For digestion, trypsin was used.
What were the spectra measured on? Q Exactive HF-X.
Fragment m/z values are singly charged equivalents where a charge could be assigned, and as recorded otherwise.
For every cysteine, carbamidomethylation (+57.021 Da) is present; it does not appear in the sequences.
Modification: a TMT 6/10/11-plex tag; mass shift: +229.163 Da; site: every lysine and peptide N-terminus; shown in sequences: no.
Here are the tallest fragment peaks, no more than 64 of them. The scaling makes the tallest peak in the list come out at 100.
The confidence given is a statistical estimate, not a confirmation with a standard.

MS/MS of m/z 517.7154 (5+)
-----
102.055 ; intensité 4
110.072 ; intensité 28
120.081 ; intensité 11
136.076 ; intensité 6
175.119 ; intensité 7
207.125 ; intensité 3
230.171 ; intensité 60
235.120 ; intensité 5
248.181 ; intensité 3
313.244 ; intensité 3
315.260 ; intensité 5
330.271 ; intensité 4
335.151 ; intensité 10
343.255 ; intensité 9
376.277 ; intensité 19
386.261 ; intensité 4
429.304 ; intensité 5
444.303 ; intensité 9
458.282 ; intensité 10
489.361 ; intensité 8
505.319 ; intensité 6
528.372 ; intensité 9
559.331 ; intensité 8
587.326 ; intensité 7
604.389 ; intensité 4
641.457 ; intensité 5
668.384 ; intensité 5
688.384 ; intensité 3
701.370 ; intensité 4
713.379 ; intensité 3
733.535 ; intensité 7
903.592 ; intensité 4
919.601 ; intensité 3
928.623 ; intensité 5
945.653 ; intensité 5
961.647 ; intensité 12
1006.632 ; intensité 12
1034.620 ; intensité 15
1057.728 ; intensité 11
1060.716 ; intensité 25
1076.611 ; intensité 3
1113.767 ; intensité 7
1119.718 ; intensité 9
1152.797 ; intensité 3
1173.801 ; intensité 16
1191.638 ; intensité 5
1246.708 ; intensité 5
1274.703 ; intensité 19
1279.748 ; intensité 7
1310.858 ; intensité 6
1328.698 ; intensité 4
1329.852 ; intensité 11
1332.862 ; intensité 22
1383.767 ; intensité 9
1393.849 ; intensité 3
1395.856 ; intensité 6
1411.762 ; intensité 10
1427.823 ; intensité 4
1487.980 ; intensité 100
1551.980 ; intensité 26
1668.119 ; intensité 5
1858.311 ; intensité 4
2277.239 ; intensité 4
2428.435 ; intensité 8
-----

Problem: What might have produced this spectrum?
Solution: LDENSEKHLVKDLK
How sure: 99%

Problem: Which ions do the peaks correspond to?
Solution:
- 102.055: imm. E
- 110.072: imm. H
- 230.171: tag ion
- 315.260: a1
- 343.255: b1
- 376.277: y1
- 458.282: b2
- 489.361: y2
- 559.331: a3
- 587.326: b3
- 604.389: y3
- 688.384: NSEK internal
- 701.370: b4
- 961.647: y4
- 1060.716: y5
- 1173.801: y6
- 1246.708: a7
- 1274.703: b7
- 1310.858: y7
- 1383.767: a8
- 1411.762: b8
- 1668.119: y8

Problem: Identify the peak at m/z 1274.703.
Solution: m/z 1274.703 is identified as b7, representing the first 7 residues (LDENSEK), charge 1+.

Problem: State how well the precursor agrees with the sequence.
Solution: With a calculated m/z of 517.7154, the error comes to 0.0 ppm.

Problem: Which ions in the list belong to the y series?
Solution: y1, y2, y3, y4, y5, y6, y7 and y8.

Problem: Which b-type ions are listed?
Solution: b1, b2, b3, b4, b7 and b8.